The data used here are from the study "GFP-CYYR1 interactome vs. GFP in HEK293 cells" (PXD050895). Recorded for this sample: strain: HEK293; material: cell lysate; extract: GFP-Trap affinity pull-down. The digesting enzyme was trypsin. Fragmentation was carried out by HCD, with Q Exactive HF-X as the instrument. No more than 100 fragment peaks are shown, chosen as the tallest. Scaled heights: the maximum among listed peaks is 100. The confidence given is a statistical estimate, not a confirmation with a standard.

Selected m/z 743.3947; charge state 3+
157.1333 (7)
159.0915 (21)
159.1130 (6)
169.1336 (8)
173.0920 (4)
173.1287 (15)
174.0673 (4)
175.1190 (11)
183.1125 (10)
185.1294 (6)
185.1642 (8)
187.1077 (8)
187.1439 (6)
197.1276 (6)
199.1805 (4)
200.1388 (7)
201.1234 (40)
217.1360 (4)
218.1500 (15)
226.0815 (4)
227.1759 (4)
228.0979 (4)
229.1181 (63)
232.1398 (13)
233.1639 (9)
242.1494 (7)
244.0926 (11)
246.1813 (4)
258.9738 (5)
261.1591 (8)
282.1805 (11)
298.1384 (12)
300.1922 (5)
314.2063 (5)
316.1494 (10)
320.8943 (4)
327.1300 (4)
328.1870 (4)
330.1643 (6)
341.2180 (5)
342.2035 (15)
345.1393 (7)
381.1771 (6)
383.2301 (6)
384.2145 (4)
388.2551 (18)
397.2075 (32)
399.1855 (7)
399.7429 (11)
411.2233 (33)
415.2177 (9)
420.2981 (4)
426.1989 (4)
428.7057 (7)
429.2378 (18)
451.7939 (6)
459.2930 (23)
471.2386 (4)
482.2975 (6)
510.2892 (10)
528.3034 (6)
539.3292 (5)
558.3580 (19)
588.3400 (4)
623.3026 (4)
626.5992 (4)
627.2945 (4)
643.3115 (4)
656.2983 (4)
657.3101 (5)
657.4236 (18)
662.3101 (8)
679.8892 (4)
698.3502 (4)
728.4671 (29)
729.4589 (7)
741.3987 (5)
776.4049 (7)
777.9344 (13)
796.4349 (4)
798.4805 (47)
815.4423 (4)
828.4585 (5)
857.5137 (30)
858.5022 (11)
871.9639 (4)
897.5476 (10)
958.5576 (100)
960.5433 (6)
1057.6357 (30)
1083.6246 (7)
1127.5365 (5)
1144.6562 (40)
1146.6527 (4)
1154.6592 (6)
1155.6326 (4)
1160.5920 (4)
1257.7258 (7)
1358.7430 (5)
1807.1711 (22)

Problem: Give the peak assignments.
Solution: {"W immonium": 159.0915, "y1": 175.1190, "b2-H2O": 226.0815, "y2": 232.1398, "b2": 244.0926, "b3-H2O": 327.1300, "b3": 345.1393, "y7^2": 399.7429, "b4-H2O": 426.1989, "y5": 588.3400, "b6-H2O": 656.2983, "y12^2": 679.8892, "y14^2": 777.9344, "y7": 798.4805, "y15^2": 828.4585, "y8": 897.5476, "y9": 1083.6246, "b11-H2O": 1127.5365, "y10": 1154.6592, "y12": 1358.7430}

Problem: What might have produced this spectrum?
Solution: QDTVETPVGFAWVPLLKDGR
Chance of being right: 0.99
Other candidates: -
Further peaks fit a co-eluting peptide: LDLSVTEAVVAGIAK, charge 2, m/z 743.43; its peaks: y2 218.1500, b2 229.1181, b3 342.2035, y4 388.2551, y5 459.2930, b5 528.3034, y6 558.3580, y7 657.4236, y8 728.4671, y10 958.5576, y12 1144.6562